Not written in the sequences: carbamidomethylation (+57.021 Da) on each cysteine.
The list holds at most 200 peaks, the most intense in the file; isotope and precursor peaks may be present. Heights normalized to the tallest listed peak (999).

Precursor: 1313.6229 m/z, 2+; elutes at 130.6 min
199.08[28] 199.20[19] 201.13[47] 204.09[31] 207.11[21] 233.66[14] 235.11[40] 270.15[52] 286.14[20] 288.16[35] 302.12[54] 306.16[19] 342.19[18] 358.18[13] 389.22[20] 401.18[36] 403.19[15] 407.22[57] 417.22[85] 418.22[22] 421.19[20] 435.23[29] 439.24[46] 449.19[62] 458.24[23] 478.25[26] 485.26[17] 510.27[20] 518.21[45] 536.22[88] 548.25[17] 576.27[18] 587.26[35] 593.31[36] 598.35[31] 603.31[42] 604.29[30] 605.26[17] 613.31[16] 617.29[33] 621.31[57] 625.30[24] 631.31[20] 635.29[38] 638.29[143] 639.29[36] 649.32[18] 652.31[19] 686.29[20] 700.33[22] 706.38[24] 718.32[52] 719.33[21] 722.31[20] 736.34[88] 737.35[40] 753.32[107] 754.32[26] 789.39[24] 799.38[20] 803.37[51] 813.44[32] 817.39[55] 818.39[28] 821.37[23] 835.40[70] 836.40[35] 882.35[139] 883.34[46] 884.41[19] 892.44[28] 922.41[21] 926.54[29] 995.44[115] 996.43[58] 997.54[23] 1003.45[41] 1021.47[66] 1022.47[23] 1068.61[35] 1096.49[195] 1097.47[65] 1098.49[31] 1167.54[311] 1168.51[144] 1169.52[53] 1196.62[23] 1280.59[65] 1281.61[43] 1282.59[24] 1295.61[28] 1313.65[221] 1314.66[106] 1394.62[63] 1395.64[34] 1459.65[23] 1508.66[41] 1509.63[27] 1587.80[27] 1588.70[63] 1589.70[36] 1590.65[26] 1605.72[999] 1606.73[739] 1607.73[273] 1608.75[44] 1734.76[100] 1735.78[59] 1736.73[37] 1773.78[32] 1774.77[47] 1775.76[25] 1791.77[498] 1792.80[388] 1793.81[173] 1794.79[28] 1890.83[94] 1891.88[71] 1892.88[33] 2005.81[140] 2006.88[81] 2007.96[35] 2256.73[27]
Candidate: SLSFWDVGEPNNIATLEDCATMR
Probability: 99%
Molecular formula: C112H172N30O39S2 | Monoisotopic mass: 2625.1839 Da | Precursor error: +18.0 ppm | Bond coverage: 19 of 22 | Protein: C-type lectin domain family 4 member E (CLEC4E, Q9ULY5) | Residues: 161-183 | Protein's organism: Homo sapiens | Stretches of unproven order: S1-L2, A20-T21, M22-R23
What each peak is:
1605.72: y(14)
1606.73: y(14) M+1
1791.77: y(16)
1167.54: y(10)
1607.73: y(14) M+2
1096.49: y(9)
638.29: y(5)
882.35: y(7)
995.44: y(8)
753.32: y(6)
1734.76: y(15)
536.22: internal-SFWD
736.34: b(6)
417.22: b(4)-H2O
835.40: b(7)
1021.47: b(9)
1280.59: y(11)
1588.70: y(14)-NH3
1394.62: y(12)
1735.78: y(15) M+1
621.31: b(5)
817.39: b(7)-H2O
718.32: b(6)-H2O
270.15: b(3)-H2O
803.37: y(14)^2+
1774.77: y(16)-NH3
201.13: b(2)
439.24: internal-PNNI
603.31: b(5)-H2O
1003.45: y(18)^2+
1508.66: y(13)
235.11: internal-SF
593.31: a(5)
639.29: y(5) M+1
1589.70: y(14)-NH3 M+1
401.18: internal-WDV
288.16: b(3)
836.40: b(7) M+1
1773.78: y(16)-H2O
435.23: b(4)
892.44: b(8)
754.32: y(6) M+1
478.25: y(4)
1775.76: y(16)-NH3 M+1
1022.47: b(9) M+1
719.33: b(6)-H2O M+1
207.11: internal-SF-CO
421.19: internal-SFW
286.14: internal-VGE
306.16: y(2)
548.25: internal-FWDV

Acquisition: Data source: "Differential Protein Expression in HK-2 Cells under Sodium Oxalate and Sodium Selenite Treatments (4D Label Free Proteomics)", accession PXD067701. Organism(s): Homo sapiens. The sample: strain: HK-2; material: cells; treatment: sodium oxalate. Peptides were generated by digestion with trypsin. The instrument in this experiment was Q Exactive; ions were fragmented by HCD.